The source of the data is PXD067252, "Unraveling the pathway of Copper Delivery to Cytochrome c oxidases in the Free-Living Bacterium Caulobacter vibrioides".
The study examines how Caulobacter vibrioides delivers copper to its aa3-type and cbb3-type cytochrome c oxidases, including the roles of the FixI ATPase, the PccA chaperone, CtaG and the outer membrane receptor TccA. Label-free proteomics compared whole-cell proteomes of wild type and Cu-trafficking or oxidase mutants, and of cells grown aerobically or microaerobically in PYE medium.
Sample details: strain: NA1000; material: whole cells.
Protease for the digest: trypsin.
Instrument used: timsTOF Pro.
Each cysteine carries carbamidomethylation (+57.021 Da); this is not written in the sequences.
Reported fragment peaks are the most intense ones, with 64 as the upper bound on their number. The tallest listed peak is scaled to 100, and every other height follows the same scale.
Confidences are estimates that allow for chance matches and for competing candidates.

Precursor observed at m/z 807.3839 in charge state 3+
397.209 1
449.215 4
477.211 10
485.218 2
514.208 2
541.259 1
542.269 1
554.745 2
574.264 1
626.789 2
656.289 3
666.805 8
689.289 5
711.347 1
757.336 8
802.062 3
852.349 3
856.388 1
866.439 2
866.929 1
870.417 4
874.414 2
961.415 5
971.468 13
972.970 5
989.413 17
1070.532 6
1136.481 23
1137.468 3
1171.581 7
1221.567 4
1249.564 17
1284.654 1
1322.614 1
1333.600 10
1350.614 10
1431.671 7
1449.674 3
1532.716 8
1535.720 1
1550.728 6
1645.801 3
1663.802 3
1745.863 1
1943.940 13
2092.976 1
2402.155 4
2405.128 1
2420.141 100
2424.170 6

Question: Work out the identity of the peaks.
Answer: 397.209 -> y3 | 449.215 -> a4 | 477.211 -> b4 | 541.259 -> y5 | 574.264 -> b5 | 656.289 -> y6 | 666.805 -> b11-H2O^2+ | 689.289 -> b6 | 757.336 -> y7 | 852.349 -> b7 | 866.439 -> y15^2+ | 870.417 -> y8 | 874.414 -> b15-NH3^2+ | 961.415 -> a8 | 971.468 -> y9 | 989.413 -> b8 | 1070.532 -> y10 | 1136.481 -> b9 | 1171.581 -> y11 | 1221.567 -> a10 | 1249.564 -> b10 | 1284.654 -> y12 | 1322.614 -> a11 | 1333.600 -> b11-NH3 | 1350.614 -> b11 | 1431.671 -> b12-H2O | 1449.674 -> b12 | 1532.716 -> b13-H2O | 1550.728 -> b13 | 1645.801 -> b14-H2O | 1663.802 -> b14 | 1943.940 -> y17 | 2092.976 -> b19-H2O | 2420.141 -> precursor

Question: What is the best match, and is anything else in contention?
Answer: (pyro)-QDIHPDYHFITVTLTDGSSYK [99%]

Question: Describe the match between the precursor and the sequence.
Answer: Theory gives m/z 807.3850; the error is then -1.4 ppm.

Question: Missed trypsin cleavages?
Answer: Zero.

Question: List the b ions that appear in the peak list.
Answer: b4, b5, b6, b7, b8, b9, b10, b11, b12, b13 and b14.